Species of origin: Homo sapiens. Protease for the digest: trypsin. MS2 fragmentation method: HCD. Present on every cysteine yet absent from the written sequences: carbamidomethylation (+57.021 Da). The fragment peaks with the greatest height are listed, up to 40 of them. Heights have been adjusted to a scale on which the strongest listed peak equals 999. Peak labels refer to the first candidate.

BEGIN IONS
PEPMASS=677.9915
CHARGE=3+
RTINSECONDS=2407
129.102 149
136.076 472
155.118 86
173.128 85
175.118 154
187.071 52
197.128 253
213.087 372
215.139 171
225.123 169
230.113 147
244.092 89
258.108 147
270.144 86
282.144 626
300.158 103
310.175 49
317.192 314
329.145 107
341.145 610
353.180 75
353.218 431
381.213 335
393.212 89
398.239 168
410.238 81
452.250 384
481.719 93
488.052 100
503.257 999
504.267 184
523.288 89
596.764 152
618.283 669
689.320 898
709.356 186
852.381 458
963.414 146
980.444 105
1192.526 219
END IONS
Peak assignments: 175.118 is y1 +R; 317.192 is y3 +AA; 503.257 is y5 +GE; 618.283 is y6 +D; 689.320 is y7 +A; 852.381 is y8 +Y; 980.444 is y9 +Q; 1192.526 is y11 +PD; 596.764 is y11++; 300.158 is b3 +(ac)-SLG; 963.414 is y9-NH3; 481.719 is y9-H2O++; 225.123 is b2-H2O; 282.144 is b3-H2O; 381.213 is b4-H2O; 452.250 is b5-H2O; 523.288 is b6-H2O; 709.356 is b8-H2O; 215.139 is a2; 187.071 is int. EG; 213.087 is int. PD; 244.092 is int. DQ; 258.108 is int. AEG; 329.145 is int. AAEG; 341.145 is int. PDQ; 136.076 is imm Y
Match: (ac)-SLGVAAEGLPDQYADGEAAR
Reliability: 0.90
Chemical formula: C86H134N24O33
Calculated monoisotopic mass: 2030.9545 Da
Share of listed intensity explained: 80%
Source protein: Glycine N-methyltransferase (GNMT, Q14749)
Residues: 10-29
Taxon: Homo sapiens
Stretches of unproven order: S1-G3, V4-L9, P10-D11, G16-E17